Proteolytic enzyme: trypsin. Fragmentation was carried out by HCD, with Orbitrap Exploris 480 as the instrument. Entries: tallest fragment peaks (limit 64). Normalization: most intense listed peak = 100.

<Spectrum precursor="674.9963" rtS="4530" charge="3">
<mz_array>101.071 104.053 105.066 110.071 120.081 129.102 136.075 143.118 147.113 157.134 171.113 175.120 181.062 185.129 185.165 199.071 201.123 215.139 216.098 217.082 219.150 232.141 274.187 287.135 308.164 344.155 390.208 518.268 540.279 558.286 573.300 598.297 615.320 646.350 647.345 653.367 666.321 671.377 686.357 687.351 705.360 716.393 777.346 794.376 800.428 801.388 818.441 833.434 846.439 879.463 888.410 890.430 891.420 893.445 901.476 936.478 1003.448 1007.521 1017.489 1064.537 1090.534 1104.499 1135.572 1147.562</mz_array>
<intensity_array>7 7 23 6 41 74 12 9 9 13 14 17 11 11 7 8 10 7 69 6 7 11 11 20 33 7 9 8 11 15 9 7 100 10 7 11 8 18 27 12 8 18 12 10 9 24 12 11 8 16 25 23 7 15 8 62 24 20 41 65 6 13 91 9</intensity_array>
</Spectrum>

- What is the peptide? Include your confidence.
  IGSQTALFTTDSDAPQTNR
Assignment confidence: 0.99
Also possible: none in contention

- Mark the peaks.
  {"Q immonium": 101.071, "F immonium": 120.081, "a2": 143.118, "internal AL-CO": 157.134, "b2": 171.113, "y1": 175.120, "internal AL": 185.129, "internal TD-H2O": 199.071, "internal TD": 217.082, "y5++": 308.164, "y3": 390.208, "y4": 518.268, "b6-H2O": 540.279, "b6": 558.286, "y5-NH3": 598.297, "y5": 615.320, "b7-H2O": 653.367, "b7": 671.377, "y6": 686.357, "b8-H2O": 800.428, "y7": 801.388, "b8": 818.441, "y8": 888.410, "b9-H2O": 901.476, "y9": 1003.448, "y10": 1104.499, "b11": 1135.572}
Likely also present: SQAGAGYEELLGR [z=2] - b2 216.098, y2 232.141, b3 287.135, b4 344.155, y6 716.393, y8 936.478, y9 1007.521, y10 1064.537